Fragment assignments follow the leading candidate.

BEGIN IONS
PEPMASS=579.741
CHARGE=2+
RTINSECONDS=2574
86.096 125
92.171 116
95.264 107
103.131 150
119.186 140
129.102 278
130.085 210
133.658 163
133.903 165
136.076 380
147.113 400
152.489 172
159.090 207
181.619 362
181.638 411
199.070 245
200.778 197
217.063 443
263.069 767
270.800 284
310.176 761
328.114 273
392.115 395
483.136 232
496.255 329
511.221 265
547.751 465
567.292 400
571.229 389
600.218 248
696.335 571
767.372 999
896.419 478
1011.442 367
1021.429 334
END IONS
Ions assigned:
147.113  y1 +K
310.176  y2 +Y
496.255  y3 +W
567.292  y4 +A
696.335  y5 +E
767.372  y6 +A
896.419  y7 +E
1011.442  y8 +D
263.069  b2 +M(+15.99)D
392.115  b3 +E
129.102  y1-H2O
130.085  y1-NH3
199.070  b2-CH4SO
328.114  b3-CH4SO
571.229  precursor-NH3^2
136.076  Imm-Y
159.090  Imm-W
Best hit: M(+15.99)DEAEAWYK
Certainty: confident
Intensity explained: 63%; Backbone bonds with an ion: 8 of 8; Neutral mass: 1157.467 Da; Stretches of unproven order: none

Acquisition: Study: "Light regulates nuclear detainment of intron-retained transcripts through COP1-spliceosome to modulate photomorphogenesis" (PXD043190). Species sampled: Arabidopsis thaliana. The sample: genotype: DCS1 overexpression (YFP tag); treatment: immunoprecipitation bait DCS1 (YFP tag). Digestion enzyme: trypsin. Instrument = Orbitrap Fusion; fragmentation = HCD.